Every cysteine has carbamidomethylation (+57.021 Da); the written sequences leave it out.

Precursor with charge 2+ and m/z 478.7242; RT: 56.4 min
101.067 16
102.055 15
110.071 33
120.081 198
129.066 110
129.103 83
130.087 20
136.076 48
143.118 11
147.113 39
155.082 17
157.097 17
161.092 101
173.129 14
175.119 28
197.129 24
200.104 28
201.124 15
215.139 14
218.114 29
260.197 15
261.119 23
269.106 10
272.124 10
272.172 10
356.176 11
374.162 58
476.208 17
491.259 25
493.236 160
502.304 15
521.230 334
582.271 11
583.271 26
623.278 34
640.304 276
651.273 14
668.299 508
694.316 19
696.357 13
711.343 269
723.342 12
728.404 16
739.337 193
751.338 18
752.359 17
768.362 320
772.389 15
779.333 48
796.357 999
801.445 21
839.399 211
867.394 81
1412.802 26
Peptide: RGCFFAGAA 99%
Theoretical neutral mass: 955.4334 Da; Precursor mass error: +0.4 ppm; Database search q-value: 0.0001; From protein: Uncharacterized protein (g.19935, A0A1B6EQ90); Residues: 152-160
Annotation: 161.09 y2 +AA, 218.11 y3 +G, 374.16 b3 +RGC, 521.23 b4 +F, 261.12 b4^2, 668.30 b5 +F, 739.34 b6 +A, 796.36 b7 +G, 867.39 b8 +A, 200.10 y3-H2O, 651.27 b5-NH3, 779.33 b7-NH3, 493.24 a4, 640.30 a5, 711.34 a6, 768.36 a7, 839.40 a8, 129.07 int(AG), 120.08 immonium F

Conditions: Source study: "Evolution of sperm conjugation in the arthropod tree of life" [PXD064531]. Spermatostyles microdissected from seminal vesicles, sperm removed, solubilised in Laemmli buffer, separated by SDS-PAGE into 4 slices, in-gel trypsin digestion; nanoLC C18 90 min gradient on Orbitrap Fusion Lumos, data-dependent top-20 CID MS/MS. Sample conditions: organism: Cuerna striata; material: spermatostyles (pooled from several males); extract: SDS-PAGE gel slice, in-gel tryptic digest; fraction: gel slice 3. Digestion of the proteins employed trypsin. Acquired on Orbitrap Fusion Lumos.